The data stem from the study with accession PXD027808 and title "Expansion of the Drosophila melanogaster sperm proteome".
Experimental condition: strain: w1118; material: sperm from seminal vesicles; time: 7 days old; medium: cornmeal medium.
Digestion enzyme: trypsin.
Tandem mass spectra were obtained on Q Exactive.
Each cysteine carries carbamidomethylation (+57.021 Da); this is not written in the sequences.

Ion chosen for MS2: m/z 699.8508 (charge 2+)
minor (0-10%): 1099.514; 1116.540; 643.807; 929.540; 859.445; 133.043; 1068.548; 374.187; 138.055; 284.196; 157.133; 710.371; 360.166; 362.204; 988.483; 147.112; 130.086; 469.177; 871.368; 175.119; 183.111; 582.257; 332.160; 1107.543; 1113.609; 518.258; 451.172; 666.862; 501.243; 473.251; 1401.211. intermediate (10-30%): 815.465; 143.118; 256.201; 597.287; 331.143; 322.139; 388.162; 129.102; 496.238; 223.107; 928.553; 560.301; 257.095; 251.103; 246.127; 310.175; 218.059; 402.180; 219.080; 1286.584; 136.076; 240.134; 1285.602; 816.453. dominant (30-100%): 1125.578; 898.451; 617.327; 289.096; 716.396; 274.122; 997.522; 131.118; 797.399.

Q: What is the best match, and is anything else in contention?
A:
#1 ICGAVTSLTGEYK (prob. 0.99)

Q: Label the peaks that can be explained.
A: 129.102 y1-H2O+; 130.086 y1-NH3+; 133.043 immonium C(cam); 136.076 immonium Y; 147.112 y1+; 218.059 internal CG; 246.127 a2+; 274.122 b2+; 289.096 internal CGA; 310.175 y2+; 331.143 b3+; 374.187 a4+; 388.162 internal CGAV; 402.180 b4+; 473.251 a5+; 496.238 y4+; 501.243 b5+; 597.287 y5+; 710.371 y6+; 797.399 y7+; 898.451 y8+; 997.522 y9+; 1068.548 y10+; 1125.578 y11+; 1285.602 y12+
Further peaks fit a co-eluting peptide: SYAM[Oxidation]LVVGPTGTGK, charge 2, m/z 698.86; its peaks: 251.103 b2+; 322.139 b3+; 362.204 y4+; 469.177 b4+; 560.301 y6+; 582.257 b5+; 617.327 y7+; 716.396 y8+; 815.465 y9+